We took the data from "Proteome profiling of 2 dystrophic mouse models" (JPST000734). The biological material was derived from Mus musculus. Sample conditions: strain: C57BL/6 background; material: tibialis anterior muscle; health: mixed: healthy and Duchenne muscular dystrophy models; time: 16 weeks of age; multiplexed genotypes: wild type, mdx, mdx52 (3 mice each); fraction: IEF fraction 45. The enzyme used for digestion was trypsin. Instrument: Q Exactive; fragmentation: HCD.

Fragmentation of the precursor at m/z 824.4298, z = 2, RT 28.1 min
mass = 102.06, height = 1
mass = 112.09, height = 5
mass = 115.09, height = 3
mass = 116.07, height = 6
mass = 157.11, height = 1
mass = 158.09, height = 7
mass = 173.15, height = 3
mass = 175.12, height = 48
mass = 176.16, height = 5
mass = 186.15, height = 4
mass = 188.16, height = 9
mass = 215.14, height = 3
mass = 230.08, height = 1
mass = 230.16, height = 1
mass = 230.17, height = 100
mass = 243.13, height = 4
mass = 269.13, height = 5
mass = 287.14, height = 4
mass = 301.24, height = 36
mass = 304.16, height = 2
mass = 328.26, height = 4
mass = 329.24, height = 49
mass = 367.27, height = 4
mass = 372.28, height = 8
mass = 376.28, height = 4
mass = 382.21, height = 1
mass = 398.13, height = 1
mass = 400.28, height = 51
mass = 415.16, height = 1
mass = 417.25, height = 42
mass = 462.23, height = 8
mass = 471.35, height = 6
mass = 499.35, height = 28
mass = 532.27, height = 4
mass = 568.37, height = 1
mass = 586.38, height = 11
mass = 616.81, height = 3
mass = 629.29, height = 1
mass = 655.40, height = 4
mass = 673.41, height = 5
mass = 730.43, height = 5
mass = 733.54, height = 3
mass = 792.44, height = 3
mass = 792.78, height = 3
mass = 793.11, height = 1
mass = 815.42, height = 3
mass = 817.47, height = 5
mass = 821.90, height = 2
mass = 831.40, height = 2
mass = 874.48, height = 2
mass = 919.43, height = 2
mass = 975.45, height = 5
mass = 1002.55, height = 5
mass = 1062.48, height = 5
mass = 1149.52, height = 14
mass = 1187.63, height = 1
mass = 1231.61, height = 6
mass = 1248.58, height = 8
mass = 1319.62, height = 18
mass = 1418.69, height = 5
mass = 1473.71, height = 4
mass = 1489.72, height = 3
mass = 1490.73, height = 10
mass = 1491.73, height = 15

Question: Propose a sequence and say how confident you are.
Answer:
1) (tmt)-VAVSSGSGQNDLER, 0.99

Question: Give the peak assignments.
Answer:
Imm-E: 102.06
Imm-R-NH3: 112.09
y1-H2O: 157.11
y1-NH3: 158.09
y1: 175.12
internal-LE-CO: 215.14
internal-ND: 230.08
intact tag: 230.17
internal-LE: 243.13
y2-NH3: 287.14
a1: 301.24
y2: 304.16
b1: 329.24
a2: 372.28
b2: 400.28
internal-GQND: 415.16
y3: 417.25
a3: 471.35
b3: 499.35
y4: 532.27
b4-H2O: 568.37
b4: 586.38
y5-NH3: 629.29
b5-H2O: 655.40
b5: 673.41
b6: 730.43
precursor-H2O 2+: 815.42
b7: 817.47
y7: 831.40
b8: 874.48
y9: 975.45
b9: 1002.55
y10: 1062.48
y11: 1149.52
b11: 1231.61
y12: 1248.58
y13: 1319.62

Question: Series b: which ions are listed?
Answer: b1, b2, b3, b4, b5, b6, b7, b8, b9 and b11.